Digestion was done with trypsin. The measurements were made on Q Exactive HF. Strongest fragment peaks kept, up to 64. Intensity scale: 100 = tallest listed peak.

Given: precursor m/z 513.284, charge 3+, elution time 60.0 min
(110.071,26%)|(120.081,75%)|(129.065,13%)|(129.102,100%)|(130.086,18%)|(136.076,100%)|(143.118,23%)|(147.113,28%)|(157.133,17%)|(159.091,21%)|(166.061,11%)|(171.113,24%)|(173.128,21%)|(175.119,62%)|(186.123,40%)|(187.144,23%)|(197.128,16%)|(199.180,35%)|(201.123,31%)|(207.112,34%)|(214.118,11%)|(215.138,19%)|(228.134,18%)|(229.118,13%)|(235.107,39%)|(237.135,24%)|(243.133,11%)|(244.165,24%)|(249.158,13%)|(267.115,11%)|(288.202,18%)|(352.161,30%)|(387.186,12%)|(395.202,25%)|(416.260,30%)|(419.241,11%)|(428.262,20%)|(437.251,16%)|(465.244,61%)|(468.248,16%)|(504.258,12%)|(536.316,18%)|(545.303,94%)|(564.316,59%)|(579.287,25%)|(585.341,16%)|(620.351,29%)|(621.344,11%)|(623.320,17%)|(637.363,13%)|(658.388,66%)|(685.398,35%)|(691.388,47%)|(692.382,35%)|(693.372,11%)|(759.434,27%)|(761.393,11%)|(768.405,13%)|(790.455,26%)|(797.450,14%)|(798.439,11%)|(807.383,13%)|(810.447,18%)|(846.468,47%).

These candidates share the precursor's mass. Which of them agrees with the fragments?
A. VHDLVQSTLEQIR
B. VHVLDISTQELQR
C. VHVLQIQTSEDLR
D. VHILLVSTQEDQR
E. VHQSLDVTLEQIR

The peptide is VHDLVQSTLEQIR (A).

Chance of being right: 99%
Identified fragments:
| m/z | ion |
|---|---|
| 110.071 | imm H |
| 175.119 | y1 |
| 237.135 | b2 |
| 288.202 | y2 |
| 352.161 | b3 |
| 416.260 | y3 |
| 437.251 | a4 |
| 465.244 | b4 |
| 536.316 | a5 |
| 545.303 | y4 |
| 564.316 | b5 |
| 658.388 | y5 |
| 759.434 | y6 |
| 761.393 | b7-H2O |
| 846.468 | y7 |